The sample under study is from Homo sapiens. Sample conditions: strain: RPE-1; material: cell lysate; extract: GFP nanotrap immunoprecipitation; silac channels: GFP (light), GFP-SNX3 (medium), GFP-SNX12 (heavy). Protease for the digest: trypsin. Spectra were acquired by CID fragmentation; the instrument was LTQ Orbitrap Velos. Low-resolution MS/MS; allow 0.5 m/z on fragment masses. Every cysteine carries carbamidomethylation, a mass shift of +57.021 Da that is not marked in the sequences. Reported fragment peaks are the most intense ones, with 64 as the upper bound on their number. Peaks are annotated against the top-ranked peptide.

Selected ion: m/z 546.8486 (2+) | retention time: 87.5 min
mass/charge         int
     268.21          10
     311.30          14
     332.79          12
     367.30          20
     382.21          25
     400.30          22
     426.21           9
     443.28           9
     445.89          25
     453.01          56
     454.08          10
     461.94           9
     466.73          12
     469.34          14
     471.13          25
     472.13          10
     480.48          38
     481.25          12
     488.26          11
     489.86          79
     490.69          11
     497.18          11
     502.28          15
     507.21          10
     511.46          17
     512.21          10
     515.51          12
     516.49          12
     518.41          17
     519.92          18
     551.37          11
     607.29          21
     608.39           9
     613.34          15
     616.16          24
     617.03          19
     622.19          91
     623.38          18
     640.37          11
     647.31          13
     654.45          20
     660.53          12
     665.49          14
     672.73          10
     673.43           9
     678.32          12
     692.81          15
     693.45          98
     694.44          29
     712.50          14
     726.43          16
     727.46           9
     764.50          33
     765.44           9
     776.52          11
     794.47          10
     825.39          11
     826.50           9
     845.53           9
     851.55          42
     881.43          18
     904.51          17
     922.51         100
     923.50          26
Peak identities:
  268.21 y2 +LK(+8.01)
  367.30 y3 +V
  480.48 y4 +L
  551.37 y5 +A
  622.19 y6 +A
  693.45 y7 +A
  764.50 y8 +A
  851.55 y9 +S
  922.51 y10 +A
  461.94 y10(2+)
  511.46 y11(2+) +V
  400.30 b5
  471.13 b6 +A
  613.34 b8 +AA
  726.43 b9 +L
  825.39 b10 +V
  382.21 b5-H2O
  472.13 b6 iso1
  623.38 y6 iso1
  694.44 y7 iso1
  727.46 b9 iso1
  765.44 y8 iso1
  923.50 y10 iso1
Leading candidate: AVASAAAALVLK(+8.01) [confident, 99%]
Mods: a heavy SILAC label on K12 | Chemical formula: C43[13C]6H89N11[15N]2O14 | Theoretical neutral mass: 1091.6794 Da | Error: +3.0 ppm | Cleavages seen: 10 of 11 | Protein's organism: Homo sapiens | Precursor neutral mass: 1091.683 Da | Order taken from the database: L11-K12